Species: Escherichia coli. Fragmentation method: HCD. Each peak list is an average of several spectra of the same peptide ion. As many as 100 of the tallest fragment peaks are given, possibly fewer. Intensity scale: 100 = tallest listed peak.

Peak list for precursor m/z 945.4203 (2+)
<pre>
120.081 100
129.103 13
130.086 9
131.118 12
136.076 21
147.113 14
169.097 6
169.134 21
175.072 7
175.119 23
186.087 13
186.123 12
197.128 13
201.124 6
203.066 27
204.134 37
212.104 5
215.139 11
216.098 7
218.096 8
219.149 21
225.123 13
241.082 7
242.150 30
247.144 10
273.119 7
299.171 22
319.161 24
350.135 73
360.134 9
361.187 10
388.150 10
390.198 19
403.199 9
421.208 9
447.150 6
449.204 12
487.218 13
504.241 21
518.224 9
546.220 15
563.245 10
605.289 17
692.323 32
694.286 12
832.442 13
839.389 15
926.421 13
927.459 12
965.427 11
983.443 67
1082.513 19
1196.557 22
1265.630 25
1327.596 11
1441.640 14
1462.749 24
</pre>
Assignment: SDFVNMNVGSFSTNADGK (confidence 99%)
Modifications: none
Formula: C79H120N22O30S
Calculated monoisotopic mass: 1888.8261 Da
Backbone bonds with an ion: 16 of 17
Source protein: Cellulose synthase operon protein C (bcsC, P37650)
Position in protein: 826-843
Protein's organism: Escherichia coli
Order not shown by the fragments: S1-D2
Fragment assignments: {"120.08": "imm(F)", "350.14": "b3", "983.44": "y10", "204.13": "y2", "692.32": "y7", "203.07": "b2", "319.16": "y3", "1196.56": "y12", "504.24": "y5", "219.15": "int FV-CO", "1082.51": "y11", "390.20": "y4", "605.29": "y6", "546.22": "b5-NH3", "839.39": "y8", "1441.64": "y14", "147.11": "y1", "186.09": "int NA", "487.22": "y5-NH3", "129.10": "y1-H2O", "926.42": "y9", "449.20": "b4", "186.12": "y2-H2O", "694.29": "b6", "965.43": "y10-H2O", "1327.60": "y13", "247.14": "int FV", "361.19": "int FVN", "563.25": "b5", "360.13": "int NMN", "130.09": "y1-NH3", "421.21": "a4", "216.10": "int TN", "175.07": "a2"}